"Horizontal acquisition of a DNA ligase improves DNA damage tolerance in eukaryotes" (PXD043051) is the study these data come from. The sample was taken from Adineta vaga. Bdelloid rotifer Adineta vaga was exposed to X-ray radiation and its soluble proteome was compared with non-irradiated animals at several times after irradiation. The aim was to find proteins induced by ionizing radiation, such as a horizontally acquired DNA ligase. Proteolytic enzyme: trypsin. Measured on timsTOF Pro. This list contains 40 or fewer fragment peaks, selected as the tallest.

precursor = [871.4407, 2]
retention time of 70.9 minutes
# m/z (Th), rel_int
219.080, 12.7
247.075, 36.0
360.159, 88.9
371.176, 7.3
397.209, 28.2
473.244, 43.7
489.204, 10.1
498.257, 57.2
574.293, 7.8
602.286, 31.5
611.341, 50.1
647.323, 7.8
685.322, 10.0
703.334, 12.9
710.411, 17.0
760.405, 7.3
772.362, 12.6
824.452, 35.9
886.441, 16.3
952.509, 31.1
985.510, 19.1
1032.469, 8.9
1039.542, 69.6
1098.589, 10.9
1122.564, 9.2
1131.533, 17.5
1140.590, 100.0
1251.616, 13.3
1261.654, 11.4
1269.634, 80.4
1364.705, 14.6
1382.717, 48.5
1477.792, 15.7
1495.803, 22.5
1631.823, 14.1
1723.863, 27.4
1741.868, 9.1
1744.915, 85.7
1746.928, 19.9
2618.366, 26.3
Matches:
* DMLLETSQNVLTYSK, probability 99%
Modifications: none; Molecular formula: C75H124N18O27S; Theoretical neutral mass: 1740.8604 Da; Bond coverage: 11 of 14; Stretches of unproven order: D1-M2, Y13-K15
Ion assignments: y3+ at 397.209, y4+ at 498.257, y5+ at 611.341, y6+ at 710.411, y7+ at 824.452, y8+ at 952.509, y9+ at 1039.542, y10+ at 1140.590, y11+ at 1269.634, y12+ at 1382.717, y13+ at 1495.803, b2+ at 247.075, b3+ at 360.159, b4+ at 473.244, b5+ at 602.286, b6+ at 703.334, b9+ at 1032.469, b10+ at 1131.533, y11-H2O+ at 1251.616, y12-H2O+ at 1364.705, y13-H2O+ at 1477.792, b6-H2O+ at 685.322, b7-H2O+ at 772.362, a2+ at 219.080, a5+ at 574.293, prec+ at 1741.868